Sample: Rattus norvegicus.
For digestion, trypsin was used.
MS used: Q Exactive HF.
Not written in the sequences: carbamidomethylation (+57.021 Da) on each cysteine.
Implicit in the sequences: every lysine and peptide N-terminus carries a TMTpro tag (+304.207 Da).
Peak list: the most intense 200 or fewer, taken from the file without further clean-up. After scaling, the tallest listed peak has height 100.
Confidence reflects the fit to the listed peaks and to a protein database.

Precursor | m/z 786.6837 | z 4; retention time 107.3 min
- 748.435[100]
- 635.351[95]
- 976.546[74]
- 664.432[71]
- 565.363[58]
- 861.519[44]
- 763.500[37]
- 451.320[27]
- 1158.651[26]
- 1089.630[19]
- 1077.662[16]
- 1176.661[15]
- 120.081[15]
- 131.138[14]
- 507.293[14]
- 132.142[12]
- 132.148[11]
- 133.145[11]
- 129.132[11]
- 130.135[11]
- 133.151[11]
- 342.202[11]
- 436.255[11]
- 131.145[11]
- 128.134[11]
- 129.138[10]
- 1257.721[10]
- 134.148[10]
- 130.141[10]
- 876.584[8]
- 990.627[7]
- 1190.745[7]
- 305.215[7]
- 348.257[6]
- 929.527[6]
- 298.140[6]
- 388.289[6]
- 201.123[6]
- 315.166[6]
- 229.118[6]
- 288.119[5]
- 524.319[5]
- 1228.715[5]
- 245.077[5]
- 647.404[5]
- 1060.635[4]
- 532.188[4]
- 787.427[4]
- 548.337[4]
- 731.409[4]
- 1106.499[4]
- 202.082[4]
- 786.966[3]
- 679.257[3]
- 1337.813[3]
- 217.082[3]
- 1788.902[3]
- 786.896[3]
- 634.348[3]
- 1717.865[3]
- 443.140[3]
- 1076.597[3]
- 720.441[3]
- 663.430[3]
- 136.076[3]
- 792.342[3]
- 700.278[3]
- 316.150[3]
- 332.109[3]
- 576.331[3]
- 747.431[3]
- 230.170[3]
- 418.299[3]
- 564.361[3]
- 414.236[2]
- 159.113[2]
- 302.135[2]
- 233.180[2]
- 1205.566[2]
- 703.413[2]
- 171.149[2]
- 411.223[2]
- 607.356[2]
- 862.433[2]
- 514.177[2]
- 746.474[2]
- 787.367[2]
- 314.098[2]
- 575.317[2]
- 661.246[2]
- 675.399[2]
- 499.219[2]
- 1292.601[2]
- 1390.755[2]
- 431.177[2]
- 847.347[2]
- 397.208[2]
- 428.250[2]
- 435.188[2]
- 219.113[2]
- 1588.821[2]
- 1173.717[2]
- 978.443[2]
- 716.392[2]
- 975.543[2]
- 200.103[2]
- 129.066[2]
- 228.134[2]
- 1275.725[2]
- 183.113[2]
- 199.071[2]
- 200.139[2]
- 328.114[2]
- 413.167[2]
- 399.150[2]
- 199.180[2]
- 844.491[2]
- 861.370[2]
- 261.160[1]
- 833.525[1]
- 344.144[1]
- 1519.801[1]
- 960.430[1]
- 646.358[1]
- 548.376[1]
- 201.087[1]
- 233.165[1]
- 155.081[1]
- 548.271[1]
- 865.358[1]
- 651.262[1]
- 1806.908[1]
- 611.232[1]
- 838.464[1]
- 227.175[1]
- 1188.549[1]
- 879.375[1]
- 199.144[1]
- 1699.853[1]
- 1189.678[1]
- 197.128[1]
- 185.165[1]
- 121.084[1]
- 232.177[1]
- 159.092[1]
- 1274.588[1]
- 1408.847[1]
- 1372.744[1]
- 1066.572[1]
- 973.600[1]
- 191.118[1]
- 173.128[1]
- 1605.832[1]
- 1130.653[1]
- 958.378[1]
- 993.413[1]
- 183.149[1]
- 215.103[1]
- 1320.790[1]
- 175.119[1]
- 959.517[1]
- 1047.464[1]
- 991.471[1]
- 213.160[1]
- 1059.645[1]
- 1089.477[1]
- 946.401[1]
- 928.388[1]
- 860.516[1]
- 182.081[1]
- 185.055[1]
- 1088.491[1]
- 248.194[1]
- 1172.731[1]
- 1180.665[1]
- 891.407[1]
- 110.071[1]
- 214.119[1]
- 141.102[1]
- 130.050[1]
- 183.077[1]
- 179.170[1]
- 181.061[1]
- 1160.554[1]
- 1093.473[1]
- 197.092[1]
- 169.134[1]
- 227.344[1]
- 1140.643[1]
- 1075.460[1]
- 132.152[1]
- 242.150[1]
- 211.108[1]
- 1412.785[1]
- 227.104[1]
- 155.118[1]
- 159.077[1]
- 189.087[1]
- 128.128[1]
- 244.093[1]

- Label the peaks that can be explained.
    451.320 y1
  565.363 y2
  664.432 y3
  763.500 y4
  876.584 y5
  990.627 y6
  1077.662 y7
  1190.745 y8
  1337.813 y9
  1408.847 y10
  436.255 b1
  507.293 b2
  635.351 b3
  748.435 b4
  861.519 b5
  976.546 b6
  1089.630 b7
  1176.661 b8
  1275.725 b9
  1390.755 b10
  1519.801 b11
  1806.908 b14
  548.337 y2-NH3
  647.404 y3-NH3
  746.474 y4-NH3
  973.600 y6-NH3
  1059.645 y7-H2O
  1060.635 y7-NH3
  1172.731 y8-H2O
  1173.717 y8-NH3
  1320.790 y9-NH3
  731.409 b4-NH3
  844.491 b5-NH3
  959.517 b6-NH3
  1158.651 b8-H2O
  1257.721 b9-H2O
  1372.744 b10-H2O
  1588.821 b12-H2O
  1717.865 b13-H2O
  1788.902 b14-H2O
  607.356 a3
  720.441 a4
  833.525 a5
  171.149 VV-CO internal
  173.128 LS-CO internal
  183.077 EA-H2O internal
  183.113 LS-H2O internal
  185.165 LV-CO internal
  189.087 ES-CO internal
  191.118 AF-CO internal
  199.071 ES-H2O internal
  199.144 VV internal
  199.180 LL-CO internal
  200.103 AQ internal
  200.139 NL-CO internal
  201.087 EA internal
  201.123 LS internal
  202.082 SN internal
  213.160 LV internal
  214.119 VN internal
  215.103 VD internal
  217.082 ES internal
  219.113 AF internal
  227.175 LL internal
  228.134 NL internal
  229.118 LD internal
  233.165 FL-CO internal
  242.150 QL internal
  245.077 DE internal
  261.160 FL internal
  288.119 SEA internal
  298.140 DLS-H2O internal
  302.135 SVD internal
  314.098 DES-H2O internal
  315.166 LSN internal
  316.150 DLS internal
  332.109 DES internal
  342.202 LLD internal
  344.144 VDE internal
  414.236 SNLV internal
  428.250 LSNL internal
  431.177 SVDE internal
  435.188 SEAF internal
  120.081 imm F
  305.215 cleaved tag
  128.128 reporter
  128.134 reporter
  129.132 reporter
  129.138 reporter
  130.135 reporter
  130.141 reporter
  131.138 reporter
  131.145 reporter
  132.142 reporter
  132.148 reporter
  132.152 reporter
  133.145 reporter
  133.151 reporter
  134.148 reporter
  121.084 imm F isotope

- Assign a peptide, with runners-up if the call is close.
  1. MAQLLDLSVDESEAFLSNLVVNK (99%)

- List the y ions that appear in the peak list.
  y1, y2, y3, y4, y5, y6, y7, y8, y9 and y10.

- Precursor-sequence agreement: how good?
  Since the calculated m/z is 786.6843, the error works out to -0.8 ppm.

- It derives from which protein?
  26S proteasome non-ATPase regulatory subunit 12 (Psmd12, Q5XIC6), residues 378 to 400 (shared; other genes: 1).

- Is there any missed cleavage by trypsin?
  The peptide contains none.